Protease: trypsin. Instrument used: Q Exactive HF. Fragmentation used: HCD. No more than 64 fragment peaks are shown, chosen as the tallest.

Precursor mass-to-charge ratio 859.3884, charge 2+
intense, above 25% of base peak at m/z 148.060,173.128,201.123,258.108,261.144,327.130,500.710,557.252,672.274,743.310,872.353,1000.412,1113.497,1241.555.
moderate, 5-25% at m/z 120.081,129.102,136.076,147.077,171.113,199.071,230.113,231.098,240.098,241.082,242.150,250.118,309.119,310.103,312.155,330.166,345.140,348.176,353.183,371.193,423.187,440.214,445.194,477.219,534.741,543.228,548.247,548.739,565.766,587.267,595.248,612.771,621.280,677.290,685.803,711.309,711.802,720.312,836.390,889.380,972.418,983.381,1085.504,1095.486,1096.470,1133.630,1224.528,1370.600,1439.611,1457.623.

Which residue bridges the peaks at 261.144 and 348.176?
The gap equals 87.032 and corresponds to serine (S), which has a residue mass of 87.032.

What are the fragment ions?
imm Y (136.076), y1 (148.060), internal SL-CO (173.128), internal SL (201.123), internal EQ-CO (230.113), internal EQ-H2O (240.098), internal QL (242.150), a2 (250.118), internal EQ (258.108), y2 (261.144), internal QES-H2O (327.130), y3-H2O (330.166), internal QES (345.140), y3 (348.176), internal EQL-H2O (353.183), internal EQL (371.193), y4 (477.219), b8++ (500.710), b4 (543.228), b9-H2O++ (548.247), b9-NH3++ (548.739), b9++ (557.252), y5-H2O (587.267), b10-NH3++ (612.771), b10++ (621.280), b5 (672.274), b11-NH3++ (677.290), b11++ (685.803), b12-H2O++ (720.312), b6 (743.310), b7 (872.353), a8 (972.418), b8-NH3 (983.381), b8 (1000.412), a9 (1085.504), b9-H2O (1095.486), b9-NH3 (1096.470), b9 (1113.497), b10-NH3 (1224.528), b10 (1241.555), b11 (1370.600), b12-H2O (1439.611), b12 (1457.623)

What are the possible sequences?
NYQHEAEQLQESLE
Conf.: very high, 99%